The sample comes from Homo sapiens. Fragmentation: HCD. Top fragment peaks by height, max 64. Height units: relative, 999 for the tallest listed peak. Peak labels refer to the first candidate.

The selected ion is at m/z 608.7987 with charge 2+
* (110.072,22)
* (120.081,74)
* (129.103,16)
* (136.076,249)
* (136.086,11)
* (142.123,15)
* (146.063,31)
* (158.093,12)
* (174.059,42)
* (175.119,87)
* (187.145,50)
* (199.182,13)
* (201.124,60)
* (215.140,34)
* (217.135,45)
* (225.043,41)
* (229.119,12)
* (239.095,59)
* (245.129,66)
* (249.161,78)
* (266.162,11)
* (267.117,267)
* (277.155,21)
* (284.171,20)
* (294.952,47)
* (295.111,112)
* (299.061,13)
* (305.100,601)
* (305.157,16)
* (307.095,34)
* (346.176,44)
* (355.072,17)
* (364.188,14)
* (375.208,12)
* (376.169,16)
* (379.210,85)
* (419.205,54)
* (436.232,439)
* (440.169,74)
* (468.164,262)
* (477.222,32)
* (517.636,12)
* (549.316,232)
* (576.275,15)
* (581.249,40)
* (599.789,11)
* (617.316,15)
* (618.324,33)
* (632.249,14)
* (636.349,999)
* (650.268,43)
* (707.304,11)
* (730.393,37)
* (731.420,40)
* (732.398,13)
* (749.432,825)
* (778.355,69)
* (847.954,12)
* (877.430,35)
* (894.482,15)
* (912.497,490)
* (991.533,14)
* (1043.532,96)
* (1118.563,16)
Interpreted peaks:
120.081,imm. F
136.076,imm. Y
146.063,a(1)
158.093,y(1)-NH3
174.059,b(1)
175.119,y(1)
201.124,int LS
249.161,int YL-CO
267.117,int MY-CO
277.155,int YL
295.111,int MY
305.100,b(2)
346.176,int YLS-H2O
364.188,int YLS
379.210,y(3)
419.205,y(4)-NH3
436.232,y(4)
440.169,a(3)
468.164,b(3)
549.316,y(5)
581.249,b(4)
599.789,prec-H2O^2+
636.349,y(6)
650.268,b(5)-H2O
731.420,y(7)-H2O
749.432,y(7)
894.482,y(8)-H2O
912.497,y(8)
1043.532,y(9)
Possible sequences:
  [Acetyl]-MMYLSLGGFR: near certain, 99%
Modified residues: acetylation on the N-terminus
Theoretical neutral mass: 1215.5780 Da
Mass error: +4.0 ppm
Share of listed intensity explained: 86%
Backbone bonds with an ion: 8 of 9
Species: Homo sapiens
Neutral mass: 1215.583 Da
Order not shown by the fragments: G8-F9